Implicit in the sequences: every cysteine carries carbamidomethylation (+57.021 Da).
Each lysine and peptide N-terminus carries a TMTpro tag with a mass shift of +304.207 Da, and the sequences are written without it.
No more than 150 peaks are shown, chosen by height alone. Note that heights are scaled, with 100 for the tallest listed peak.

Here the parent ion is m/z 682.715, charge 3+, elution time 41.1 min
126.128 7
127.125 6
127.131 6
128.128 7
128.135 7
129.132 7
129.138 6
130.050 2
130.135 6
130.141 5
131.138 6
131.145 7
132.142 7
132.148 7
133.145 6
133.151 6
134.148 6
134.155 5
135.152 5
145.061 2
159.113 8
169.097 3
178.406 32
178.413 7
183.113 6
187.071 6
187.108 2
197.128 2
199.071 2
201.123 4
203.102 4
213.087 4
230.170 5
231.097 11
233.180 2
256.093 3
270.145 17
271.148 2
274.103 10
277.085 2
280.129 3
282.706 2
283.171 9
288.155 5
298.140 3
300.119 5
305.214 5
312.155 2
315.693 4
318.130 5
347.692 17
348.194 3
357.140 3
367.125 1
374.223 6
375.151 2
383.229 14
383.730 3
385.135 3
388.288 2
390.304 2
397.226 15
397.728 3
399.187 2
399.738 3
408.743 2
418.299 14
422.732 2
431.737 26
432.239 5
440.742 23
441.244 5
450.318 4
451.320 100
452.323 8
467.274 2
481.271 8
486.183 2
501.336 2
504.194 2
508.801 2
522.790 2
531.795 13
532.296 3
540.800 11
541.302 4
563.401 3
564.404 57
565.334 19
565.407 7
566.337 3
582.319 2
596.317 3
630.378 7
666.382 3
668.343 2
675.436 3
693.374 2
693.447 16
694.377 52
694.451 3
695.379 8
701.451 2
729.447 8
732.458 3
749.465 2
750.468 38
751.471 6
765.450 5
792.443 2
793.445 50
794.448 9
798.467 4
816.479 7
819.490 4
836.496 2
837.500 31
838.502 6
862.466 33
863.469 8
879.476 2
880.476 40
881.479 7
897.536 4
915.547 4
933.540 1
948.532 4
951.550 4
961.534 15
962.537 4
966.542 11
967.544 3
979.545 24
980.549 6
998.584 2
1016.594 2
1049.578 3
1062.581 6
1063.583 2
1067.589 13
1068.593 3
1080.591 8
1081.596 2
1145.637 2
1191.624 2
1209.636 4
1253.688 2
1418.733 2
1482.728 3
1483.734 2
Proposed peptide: LM(ox)EVSVTESGEIK [0.99]
Formula: C76[13C]14H154N16[15N]4O30S
Calculated monoisotopic mass: 2045.1212 Da
Bonds covered: 12 of 12
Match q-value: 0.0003
From protein: Lysine-specific demethylase 3B (KDM3B, Q7LBC6)
Residues: 228-240
Species: Homo sapiens
Measured neutral mass: 2045.123 Da
Annotation: 126.128 is reporter ion | 127.125 is reporter ion | 127.131 is reporter ion | 128.128 is reporter ion | 128.135 is reporter ion | 129.132 is reporter ion | 129.138 is reporter ion | 130.135 is reporter ion | 130.141 is reporter ion | 131.138 is reporter ion | 131.145 is reporter ion | 132.142 is reporter ion | 132.148 is reporter ion | 133.145 is reporter ion | 133.151 is reporter ion | 134.148 is reporter ion | 134.155 is reporter ion | 135.152 is reporter ion | 145.061 is internal-SG | 159.113 is internal-VS-CO | 169.097 is internal-VS-H2O | 183.113 is internal-VT-H2O | 187.071 is internal-GE | 187.108 is internal-VS | 201.123 is internal-VT | 203.102 is internal-TE-CO | 213.087 is internal-TE-H2O | 231.097 is internal-TE | 256.093 is internal-ESG-H2O | 270.145 is internal-SVT-H2O | 271.148 is internal-SVT-H2O isotope | 274.103 is internal-ESG | 277.085 is internal-M(ox)E | 282.706 is y2(2+) | 288.155 is internal-SVT | 300.119 is internal-TES-H2O | 305.214 is tag ion | 318.130 is internal-TES | 375.151 is internal-TESG | 390.304 is a1 | 418.299 is b1 | 451.320 is y1 | 452.323 is y1 isotope | 501.336 is b2-CH4SO | 564.404 is y2 | 565.334 is b2 | 565.407 is y2 isotope | 566.337 is b2 isotope | 630.378 is b3-CH4SO | 666.382 is a3 | 675.436 is y3-H2O | 693.447 is y3 | 694.377 is b3 | 694.451 is y3 isotope | 695.379 is b3 isotope | 729.447 is b4-CH4SO | 732.458 is y4-H2O | 750.468 is y4 | 751.471 is y4 isotope | 765.450 is a4 | 793.445 is b4 | 794.448 is b4 isotope | 816.479 is b5-CH4SO | 819.490 is y5-H2O | 837.500 is y5 | 838.502 is y5 isotope | 862.466 is b5-H2O | 863.469 is b5-H2O isotope | 880.476 is b5 | 881.479 is b5 isotope | 915.547 is b6-CH4SO | 948.532 is y6-H2O | 951.550 is a6 | 961.534 is b6-H2O | 962.537 is b6-H2O isotope | 966.542 is y6 | 967.544 is y6 isotope | 979.545 is b6 | 980.549 is b6 isotope | 1016.594 is b7-CH4SO | 1049.578 is y7-H2O | 1062.581 is b7-H2O | 1063.583 is b7-H2O isotope | 1067.589 is y7 | 1068.593 is y7 isotope | 1080.591 is b7 | 1081.596 is b7 isotope | 1145.637 is b8-CH4SO | 1191.624 is b8-H2O | 1209.636 is b8 | 1253.688 is y9 | 1418.733 is b11-CH4SO | 1482.728 is b11 | 1483.734 is b11 isotope

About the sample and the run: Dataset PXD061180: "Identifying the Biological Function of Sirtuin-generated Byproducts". The sample is from Homo sapiens. Experimental condition: strain: HCT116; material: cell lysate; extract: soluble fraction after 48-58 °C heat gradient; multiplexed treatments: water control, O-acetyl-ADP-ribose, ADP-ribose, nicotinamide, NAD, AMP (1 mM each). Digestion of the proteins employed trypsin. Instrument used: Orbitrap Fusion Lumos. Fragmentation used: HCD.